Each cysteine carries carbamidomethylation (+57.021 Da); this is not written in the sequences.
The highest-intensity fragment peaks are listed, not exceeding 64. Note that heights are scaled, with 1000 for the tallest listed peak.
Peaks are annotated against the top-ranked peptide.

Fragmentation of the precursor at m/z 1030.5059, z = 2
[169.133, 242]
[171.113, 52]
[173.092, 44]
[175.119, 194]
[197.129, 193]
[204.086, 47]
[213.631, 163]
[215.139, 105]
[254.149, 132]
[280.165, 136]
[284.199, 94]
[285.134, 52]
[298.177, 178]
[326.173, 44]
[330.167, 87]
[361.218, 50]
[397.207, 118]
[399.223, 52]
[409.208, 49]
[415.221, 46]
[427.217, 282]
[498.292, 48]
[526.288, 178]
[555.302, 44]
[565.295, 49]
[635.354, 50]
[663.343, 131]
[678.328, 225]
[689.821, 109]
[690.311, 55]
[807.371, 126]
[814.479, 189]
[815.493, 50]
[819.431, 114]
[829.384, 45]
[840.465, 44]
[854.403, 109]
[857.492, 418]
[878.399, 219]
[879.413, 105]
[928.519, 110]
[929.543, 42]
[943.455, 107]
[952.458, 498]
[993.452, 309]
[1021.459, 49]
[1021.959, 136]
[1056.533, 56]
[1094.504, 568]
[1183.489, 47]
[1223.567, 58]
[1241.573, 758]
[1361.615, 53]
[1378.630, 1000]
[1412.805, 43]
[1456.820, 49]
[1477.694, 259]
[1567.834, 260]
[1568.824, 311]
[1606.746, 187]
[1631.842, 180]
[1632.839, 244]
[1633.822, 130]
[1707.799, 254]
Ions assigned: [(169.133, "int. VP-CO"), (175.119, "y1"), (197.129, "int. VP"), (254.149, "b3"), (280.165, "int. PVT-H2O"), (285.134, "int. HF"), (298.177, "int. PVT"), (330.167, "int. VTE"), (427.217, "int. PVTE"), (526.288, "int. PVTEV"), (565.295, "b6-H2O"), (663.343, "int. PVTEVH"), (678.328, "y5"), (689.821, "y10 2+"), (807.371, "y6"), (819.431, "b8"), (854.403, "y13 2+"), (943.455, "b16 2+"), (952.458, "y15 2+"), (993.452, "y7"), (1094.504, "y8"), (1223.567, "y9-H2O"), (1241.573, "y9"), (1361.615, "y10-NH3"), (1378.630, "y10"), (1477.694, "y11"), (1606.746, "y12"), (1707.799, "y13")]
Peptide matches:
1. GVPVTEVHFTWENQNFR, probability 99%
PTMs: none | Chemical formula: C94H134N26O27 | Precursor mass error: +2.9 ppm | Share of listed intensity explained: 63% | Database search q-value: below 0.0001 | From protein: Uncharacterized protein (DPMN_023267, A0A9D4R9R3) | Protein's organism: Dreissena polymorpha | Observed mass: 2058.997 Da | Stretches of unproven order: G1-V2, N13-F16

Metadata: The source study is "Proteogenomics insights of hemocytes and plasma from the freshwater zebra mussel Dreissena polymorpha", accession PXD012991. Biological source: Dreissena polymorpha. Protein cleavage by trypsin. What were the spectra measured on? Q Exactive.